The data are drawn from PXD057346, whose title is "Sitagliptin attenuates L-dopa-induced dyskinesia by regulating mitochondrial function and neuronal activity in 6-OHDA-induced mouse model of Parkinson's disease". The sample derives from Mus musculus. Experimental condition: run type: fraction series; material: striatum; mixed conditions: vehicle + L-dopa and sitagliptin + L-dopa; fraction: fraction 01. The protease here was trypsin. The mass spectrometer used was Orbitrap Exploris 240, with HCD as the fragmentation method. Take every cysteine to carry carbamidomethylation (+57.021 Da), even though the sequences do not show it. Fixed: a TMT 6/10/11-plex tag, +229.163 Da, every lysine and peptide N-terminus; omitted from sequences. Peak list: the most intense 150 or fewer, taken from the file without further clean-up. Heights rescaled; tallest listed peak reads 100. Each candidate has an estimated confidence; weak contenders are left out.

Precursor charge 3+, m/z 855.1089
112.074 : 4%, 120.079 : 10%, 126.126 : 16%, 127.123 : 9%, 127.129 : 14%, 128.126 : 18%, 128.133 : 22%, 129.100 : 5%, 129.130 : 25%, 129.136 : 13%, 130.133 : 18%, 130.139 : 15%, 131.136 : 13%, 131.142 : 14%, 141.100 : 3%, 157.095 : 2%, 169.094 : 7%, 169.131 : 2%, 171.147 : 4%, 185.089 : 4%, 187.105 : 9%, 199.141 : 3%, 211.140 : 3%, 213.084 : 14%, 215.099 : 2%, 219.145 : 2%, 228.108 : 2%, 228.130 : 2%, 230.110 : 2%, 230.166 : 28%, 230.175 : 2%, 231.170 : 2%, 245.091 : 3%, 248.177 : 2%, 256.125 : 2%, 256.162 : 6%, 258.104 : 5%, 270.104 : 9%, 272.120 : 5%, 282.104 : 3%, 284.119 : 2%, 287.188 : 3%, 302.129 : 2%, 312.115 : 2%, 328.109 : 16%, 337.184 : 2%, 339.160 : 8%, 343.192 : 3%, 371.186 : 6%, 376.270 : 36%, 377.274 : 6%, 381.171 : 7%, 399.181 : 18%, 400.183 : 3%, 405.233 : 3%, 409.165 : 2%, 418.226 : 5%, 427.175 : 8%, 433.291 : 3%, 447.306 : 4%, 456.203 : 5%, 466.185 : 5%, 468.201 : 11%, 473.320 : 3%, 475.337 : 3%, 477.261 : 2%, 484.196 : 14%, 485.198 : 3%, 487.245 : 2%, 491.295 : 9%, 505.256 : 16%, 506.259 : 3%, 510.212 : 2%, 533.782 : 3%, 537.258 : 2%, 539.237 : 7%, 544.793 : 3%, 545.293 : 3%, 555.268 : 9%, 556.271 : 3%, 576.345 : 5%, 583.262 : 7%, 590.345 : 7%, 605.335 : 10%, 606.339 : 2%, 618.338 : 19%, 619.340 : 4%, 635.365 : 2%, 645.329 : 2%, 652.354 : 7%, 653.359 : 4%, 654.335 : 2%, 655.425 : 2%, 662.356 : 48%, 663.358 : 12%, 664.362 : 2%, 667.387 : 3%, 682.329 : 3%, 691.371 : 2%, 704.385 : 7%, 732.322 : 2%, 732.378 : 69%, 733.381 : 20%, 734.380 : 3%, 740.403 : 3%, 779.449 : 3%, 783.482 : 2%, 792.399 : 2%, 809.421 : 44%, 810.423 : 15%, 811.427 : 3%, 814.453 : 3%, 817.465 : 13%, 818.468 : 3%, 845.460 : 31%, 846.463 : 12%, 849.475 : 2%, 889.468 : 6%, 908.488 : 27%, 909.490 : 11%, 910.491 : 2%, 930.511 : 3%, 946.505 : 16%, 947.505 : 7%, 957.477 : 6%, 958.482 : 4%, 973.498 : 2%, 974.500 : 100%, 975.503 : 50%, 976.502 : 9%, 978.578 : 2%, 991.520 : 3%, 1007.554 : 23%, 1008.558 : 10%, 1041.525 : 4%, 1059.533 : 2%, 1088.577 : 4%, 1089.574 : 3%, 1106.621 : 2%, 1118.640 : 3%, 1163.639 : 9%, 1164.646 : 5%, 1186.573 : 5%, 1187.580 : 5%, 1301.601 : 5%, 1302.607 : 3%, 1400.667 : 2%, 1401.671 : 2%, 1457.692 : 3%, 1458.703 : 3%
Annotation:
974.500,b(7)+
732.378,b(5)+
975.503,b(7)+ M+1
662.356,y(4)+
809.421,y(5)+
376.270,y(1)+
845.460,b(6)+
230.166,whole tag
908.488,y(6)+
129.130,reporter ion
1007.554,y(7)+
128.133,reporter ion
733.381,b(5)+ M+1
618.338,b(4)+
130.133,reporter ion
128.126,reporter ion
505.256,b(3)+
946.505,a(7)+
126.126,reporter ion
328.109,int. PDN(deam)
130.139,reporter ion
810.423,y(5)+ M+1
213.084,int. PD
127.129,reporter ion
131.142,reporter ion
484.196,int. PDN(deam)VG
817.465,a(6)+
129.136,reporter ion
131.136,reporter ion
663.358,y(4)+ M+1
846.463,b(6)+ M+1
909.490,y(6)+ M+1
120.079,imm(F)
605.335,y(3)+
1008.558,y(7)+ M+1
187.105,int. N(deam)V-CO
976.502,b(7)+ M+2
127.123,reporter ion
491.295,y(2)+
1163.639,y(9)+
427.175,int. PDN(deam)V
704.385,a(5)+
590.345,a(4)+
583.262,int. PDN(deam)VGV
947.505,a(7)+ M+1
957.477,b(7)-NH3+
256.162,int. VGV
377.274,y(1)+ M+1
371.186,int. N(deam)VGV
418.226,b(2)+
1186.573,b(9)+
1301.601,b(10)+
129.100,int. VG-CO
272.120,int. N(deam)VG
1187.580,b(9)+ M+1
1164.646,y(9)+ M+1
958.482,b(7)-NH3+ M+1
171.147,int. VV-CO
619.340,b(4)+ M+1
185.089,int. PD-CO
1302.607,b(10)+ M+1
199.141,int. VV
1458.703,b(12)+ M+1
485.198,int. PDN(deam)VG M+1
811.427,y(5)+ M+2
818.468,a(6)+ M+1
1457.692,b(12)+
506.259,b(3)+ M+1
287.188,b(1)+
734.380,b(5)+ M+2
157.095,int. VG
228.130,int. LN
792.399,y(5)-NH3+
1106.621,y(8)+
606.339,y(3)+ M+1
215.099,int. N(deam)V
973.498,y(16)++
1401.671,b(11)+ M+1
645.329,y(4)-NH3+
1400.667,b(11)+
664.362,y(4)+ M+2
910.491,y(6)+ M+2
487.245,b(3)-H2O+
231.170,whole tag M+1
477.261,a(3)+
Top hit: GMSLNLEPDN(deam)VGVVVFGNDK
Est. probability: 99%
Chemical formula: C107[13C]8H185N25[15N]2O36S | Calculated mass: 2562.3405 Da | Explained intensity: 81% | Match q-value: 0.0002 | From protein: ATP synthase F(1) complex subunit alpha, mitochondrial (Atp5f1a, Q03265) | Location: 104-123 | Protein's organism: Mus musculus | Neutral mass: 2562.305 Da | Order not fixed by the main ion series: P8-D9